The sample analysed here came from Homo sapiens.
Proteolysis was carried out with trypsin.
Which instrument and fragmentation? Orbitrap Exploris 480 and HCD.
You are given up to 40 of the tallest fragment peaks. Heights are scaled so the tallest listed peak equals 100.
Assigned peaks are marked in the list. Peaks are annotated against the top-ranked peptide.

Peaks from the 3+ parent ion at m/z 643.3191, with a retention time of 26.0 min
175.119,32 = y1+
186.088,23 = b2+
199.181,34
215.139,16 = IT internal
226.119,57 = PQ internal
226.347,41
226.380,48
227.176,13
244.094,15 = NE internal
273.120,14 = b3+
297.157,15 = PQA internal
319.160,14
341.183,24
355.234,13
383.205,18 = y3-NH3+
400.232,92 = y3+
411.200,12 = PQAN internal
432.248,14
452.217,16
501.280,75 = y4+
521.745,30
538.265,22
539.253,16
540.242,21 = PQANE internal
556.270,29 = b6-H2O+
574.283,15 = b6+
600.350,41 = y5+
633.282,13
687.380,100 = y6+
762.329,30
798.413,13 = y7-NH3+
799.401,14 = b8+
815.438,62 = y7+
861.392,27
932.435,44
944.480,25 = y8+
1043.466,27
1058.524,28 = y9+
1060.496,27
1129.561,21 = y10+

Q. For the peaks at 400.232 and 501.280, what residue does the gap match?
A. Difference 101.048, in line with threonine (T) (residue mass 101.048).

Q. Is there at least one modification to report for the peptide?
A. Modifications to report: none.

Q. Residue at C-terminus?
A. R, arginine.

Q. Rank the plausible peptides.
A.
1. QGSITSPQANEQSVTPQR (99%)

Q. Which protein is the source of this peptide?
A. Serine/arginine repetitive matrix protein 2 (SRRM2, Q9UQ35), residues 852 to 869.

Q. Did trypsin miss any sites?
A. Zero.